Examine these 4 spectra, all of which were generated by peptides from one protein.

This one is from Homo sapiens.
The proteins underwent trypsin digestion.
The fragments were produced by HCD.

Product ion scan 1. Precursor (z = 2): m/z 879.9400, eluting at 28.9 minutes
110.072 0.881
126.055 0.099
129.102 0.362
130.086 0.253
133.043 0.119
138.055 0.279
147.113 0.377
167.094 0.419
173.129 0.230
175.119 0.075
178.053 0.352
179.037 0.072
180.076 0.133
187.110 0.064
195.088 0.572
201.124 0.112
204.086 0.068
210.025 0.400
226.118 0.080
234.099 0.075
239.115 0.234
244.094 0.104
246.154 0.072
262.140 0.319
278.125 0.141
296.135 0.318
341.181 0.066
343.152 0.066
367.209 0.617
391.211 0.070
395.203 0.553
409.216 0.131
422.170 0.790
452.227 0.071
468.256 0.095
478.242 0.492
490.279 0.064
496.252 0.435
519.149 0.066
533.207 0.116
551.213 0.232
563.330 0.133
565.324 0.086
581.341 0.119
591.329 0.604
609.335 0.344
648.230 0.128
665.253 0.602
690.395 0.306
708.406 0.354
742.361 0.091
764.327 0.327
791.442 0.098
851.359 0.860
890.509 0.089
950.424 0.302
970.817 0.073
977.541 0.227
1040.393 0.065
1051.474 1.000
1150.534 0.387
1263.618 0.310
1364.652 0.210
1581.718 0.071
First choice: SLGHTLVTVSVNEC[Carbamidomethyl]DK (confidence 99%)
Fragment assignments: 1051.474: y9, 110.072: H immonium, 851.359: y7, 422.170: y3, 367.209: a4, 591.329: b6-H2O, 665.253: y5, 195.088: int GH, 395.203: b4, 478.242: b5-H2O, 496.252: b5, 167.094: int GH-CO, 1150.534: y10, 147.113: y1, 129.102: y1-H2O, 708.406: b7, 609.335: b6, 764.327: y6, 262.140: y2, 296.135: int GHT, 1263.618: y11, 690.395: b7-H2O, 950.424: y8, 130.086: y1-NH3, 239.115: int HT, 551.213: y4, 173.129: a2, 977.541: b10-H2O, 278.125: int GHT-H2O, 409.216: int LGHT, 648.230: y5-NH3, 581.341: a6, 133.043: C(cam) immonium, 533.207: y4-H2O, 201.124: b2, 244.094: int NE, 791.442: b8-H2O, 468.256: a5, 742.361: y13-H2O^2, 890.509: b9-H2O, 519.149: int NEC[Carbamidomethyl]D

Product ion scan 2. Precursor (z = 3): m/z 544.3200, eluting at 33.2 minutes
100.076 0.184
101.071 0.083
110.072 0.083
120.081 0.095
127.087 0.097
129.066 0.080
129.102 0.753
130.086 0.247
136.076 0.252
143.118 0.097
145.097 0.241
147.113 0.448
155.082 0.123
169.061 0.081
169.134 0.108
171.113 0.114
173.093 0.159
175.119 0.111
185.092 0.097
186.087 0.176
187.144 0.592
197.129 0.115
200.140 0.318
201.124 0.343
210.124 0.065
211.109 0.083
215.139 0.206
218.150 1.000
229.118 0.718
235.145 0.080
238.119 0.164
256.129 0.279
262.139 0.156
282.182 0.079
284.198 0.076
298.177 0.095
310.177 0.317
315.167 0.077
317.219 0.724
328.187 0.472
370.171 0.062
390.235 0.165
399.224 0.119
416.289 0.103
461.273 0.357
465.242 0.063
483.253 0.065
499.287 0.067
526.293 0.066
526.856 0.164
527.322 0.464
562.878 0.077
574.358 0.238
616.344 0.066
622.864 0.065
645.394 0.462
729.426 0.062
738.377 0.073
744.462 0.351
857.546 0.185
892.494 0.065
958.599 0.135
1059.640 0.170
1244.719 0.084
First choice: ATTIGQTTLVAIAKDK (confidence 99%)
Fragment assignments: 129.102: y1-H2O, 645.394: y6, 147.113: y1, 461.273: y4, 744.462: y7, 256.129: b3-H2O, 130.086: y1-NH3, 145.097: a2, 574.358: y5, 857.546: y8, 1059.640: y10, 390.235: y3, 173.093: b2, 262.139: y2, 958.599: y9, 155.082: b2-H2O, 1244.719: y12, 101.071: Q immonium, 315.167: int AKD, 284.198: int LVA, 622.864: y12^2

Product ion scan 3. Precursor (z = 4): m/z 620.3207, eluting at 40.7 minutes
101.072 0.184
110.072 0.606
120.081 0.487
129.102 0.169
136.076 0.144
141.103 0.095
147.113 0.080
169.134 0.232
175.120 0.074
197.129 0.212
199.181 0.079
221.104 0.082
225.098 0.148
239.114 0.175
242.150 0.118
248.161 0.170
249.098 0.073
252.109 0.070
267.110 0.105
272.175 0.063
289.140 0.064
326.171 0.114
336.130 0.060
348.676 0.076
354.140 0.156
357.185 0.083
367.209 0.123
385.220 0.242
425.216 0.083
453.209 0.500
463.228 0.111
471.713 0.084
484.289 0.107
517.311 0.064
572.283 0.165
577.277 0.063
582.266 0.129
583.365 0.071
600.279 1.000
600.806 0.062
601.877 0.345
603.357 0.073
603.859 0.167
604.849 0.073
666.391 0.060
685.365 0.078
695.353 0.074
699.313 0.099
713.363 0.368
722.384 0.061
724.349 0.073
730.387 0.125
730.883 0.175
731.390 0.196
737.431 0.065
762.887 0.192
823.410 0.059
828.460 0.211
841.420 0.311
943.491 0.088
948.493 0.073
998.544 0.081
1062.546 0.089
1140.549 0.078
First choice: HSEVFLQLPVEHNFAM[Oxidation]VVHTK (confidence 99%)
Fragment assignments: 600.279: b5, 110.072: H immonium, 453.209: b4, 120.081: F immonium, 713.363: b6, 841.420: b7, 385.220: y3, 169.134: int PV-CO, 197.129: int PV, 731.390: y13-CH4SO^2 isotope, 762.887: y13^2, 101.072: Q immonium, 730.883: y13-CH4SO^2, 239.114: int HT, 248.161: y2, 129.102: y1-H2O, 572.283: a5, 354.140: b3, 225.098: b2, 582.266: b5-H2O, 730.387: y6, 367.209: y3-H2O, 242.150: int LQ, 326.171: int PVE, 463.228: int PVEH, 484.289: y4, 267.110: int EH, 1062.546: y9, 357.185: b6^2, 425.216: a4, 221.104: int HT-H2O, 998.544: y9-CH4SO, 147.113: y1, 685.365: a6, 695.353: b6-H2O, 249.098: int EH-H2O, 948.493: y8, 252.109: int HN, 737.431: y7-CH4SO, 577.277: int PVEHN, 336.130: b3-H2O, 666.391: y6-CH4SO, 823.410: b7-H2O

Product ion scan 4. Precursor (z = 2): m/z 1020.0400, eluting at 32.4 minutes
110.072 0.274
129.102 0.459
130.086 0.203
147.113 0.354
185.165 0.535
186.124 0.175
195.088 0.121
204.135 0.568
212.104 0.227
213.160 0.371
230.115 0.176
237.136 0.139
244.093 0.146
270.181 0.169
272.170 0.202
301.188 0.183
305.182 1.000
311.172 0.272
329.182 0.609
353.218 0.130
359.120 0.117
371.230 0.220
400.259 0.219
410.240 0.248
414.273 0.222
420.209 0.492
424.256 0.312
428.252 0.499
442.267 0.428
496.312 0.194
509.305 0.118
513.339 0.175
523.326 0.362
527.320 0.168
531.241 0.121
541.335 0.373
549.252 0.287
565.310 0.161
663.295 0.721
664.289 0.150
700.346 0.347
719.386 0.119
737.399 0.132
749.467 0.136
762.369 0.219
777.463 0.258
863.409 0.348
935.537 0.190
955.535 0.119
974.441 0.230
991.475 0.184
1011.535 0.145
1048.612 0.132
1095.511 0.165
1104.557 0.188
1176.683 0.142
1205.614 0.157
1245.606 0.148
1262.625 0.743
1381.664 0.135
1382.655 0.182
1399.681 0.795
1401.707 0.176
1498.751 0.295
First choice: IVGTAVVHGTIQTVNEDTGK (confidence 99%)
Fragment assignments: 305.182: y3, 1399.681: y13, 1262.625: y12, 663.295: y6, 329.182: int QTV, 204.135: y2, 185.165: a2, 420.209: y4, 129.102: y1-H2O, 442.267: b5, 541.335: b6, 213.160: b2, 523.326: b6-H2O, 147.113: y1, 863.409: y8, 700.346: y13^2, 424.256: b5-H2O, 1498.751: y14, 549.252: y5, 110.072: H immonium, 311.172: int QTV-H2O, 777.463: b8, 974.441: y9-NH3, 212.104: int QT-H2O, 414.273: a5, 371.230: b4, 762.369: y7, 130.086: y1-NH3, 935.537: b10, 1104.557: y10, 991.475: y9, 1382.655: y13-NH3, 230.115: int QT, 186.124: y2-H2O, 513.339: a6, 270.181: b3, 1245.606: y12-NH3, 244.093: int NE, 1011.535: parent-NH3^2, 1176.683: b12, 237.136: int VH, 749.467: a8, 1381.664: y13-H2O, 1048.612: b11, 353.218: b4-H2O, 531.241: y5-H2O, 195.088: int HG, 359.120: int NED

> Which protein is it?
Nuclear pore membrane glycoprotein 210-like (NUP210L, Q5VU65).